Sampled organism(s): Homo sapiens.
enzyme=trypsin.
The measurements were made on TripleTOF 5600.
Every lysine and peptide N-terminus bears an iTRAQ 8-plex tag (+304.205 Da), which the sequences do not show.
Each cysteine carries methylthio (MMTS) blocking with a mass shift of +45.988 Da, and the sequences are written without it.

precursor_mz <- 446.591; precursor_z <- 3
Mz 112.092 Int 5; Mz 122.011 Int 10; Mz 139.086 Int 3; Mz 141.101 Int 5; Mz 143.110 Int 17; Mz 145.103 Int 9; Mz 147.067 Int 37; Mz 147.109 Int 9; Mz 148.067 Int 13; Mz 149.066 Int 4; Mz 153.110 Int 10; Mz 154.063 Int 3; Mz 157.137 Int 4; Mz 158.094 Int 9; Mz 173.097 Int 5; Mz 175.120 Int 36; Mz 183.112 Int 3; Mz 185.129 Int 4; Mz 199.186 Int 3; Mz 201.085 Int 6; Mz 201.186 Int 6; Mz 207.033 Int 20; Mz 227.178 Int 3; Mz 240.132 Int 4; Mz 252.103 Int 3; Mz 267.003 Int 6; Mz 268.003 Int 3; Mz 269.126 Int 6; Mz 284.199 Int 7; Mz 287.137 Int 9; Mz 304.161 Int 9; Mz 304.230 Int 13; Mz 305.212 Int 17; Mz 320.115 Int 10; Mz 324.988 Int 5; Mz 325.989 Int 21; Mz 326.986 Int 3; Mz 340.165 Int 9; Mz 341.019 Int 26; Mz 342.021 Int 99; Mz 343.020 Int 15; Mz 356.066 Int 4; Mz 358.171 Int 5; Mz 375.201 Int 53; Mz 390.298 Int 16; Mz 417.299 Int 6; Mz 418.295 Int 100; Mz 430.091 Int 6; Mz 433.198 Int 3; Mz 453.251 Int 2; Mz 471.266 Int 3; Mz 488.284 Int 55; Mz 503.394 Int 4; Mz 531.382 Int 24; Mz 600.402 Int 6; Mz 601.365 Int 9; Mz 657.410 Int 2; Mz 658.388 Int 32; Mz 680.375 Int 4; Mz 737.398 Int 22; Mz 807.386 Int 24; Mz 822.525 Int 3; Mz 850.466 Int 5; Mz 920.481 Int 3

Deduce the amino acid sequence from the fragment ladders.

Precursor record: m/z 446.591 | charge 3+ | neutral mass 1336.751 Da.

y series, C-terminal residue first, counted from water plus a proton (19.018):
y1 175.120: +156.102 = R
y2 304.161: +129.041 = E
y3 375.201: +71.040 = A
y4 488.284: +113.083 = L/I
y5 601.365: +113.081 = L/I
y6 658.388: +57.023 = G
y7 807.386: +148.998 = C(+45.99)
y8 920.481: +113.095 = L/I
The gap from the last y ion to the whole peptide (MH+) is 417.28, which corresponds to L/I with the terminal +304.21

Series: b; read from: N-terminus; start: a proton (1.007):
b1 418.295: +417.288 = L/I with the terminal +304.21
b2 531.382: +113.087 = L/I
b3 680.375: +148.993 = C(+45.99)
b4 737.398: +57.023 = G

The matching sequence is LLCGLLAER, which has a calculated mass of 1336.751 Da. Note that the steps do not separate L from I.

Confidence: confident, 99%
Annotated peaks:
175.120: y1
304.161: y2
375.201: y3
488.284: y4
601.365: y5
658.388: y6
807.386: y7
920.481: y8
418.295: b1
531.382: b2
680.375: b3
737.398: b4
158.094: y1-NH3
287.137: y2-NH3
358.171: y3-NH3
390.298: a1
503.394: a2
185.129: int LA
284.199: int GLL
305.212: whole tag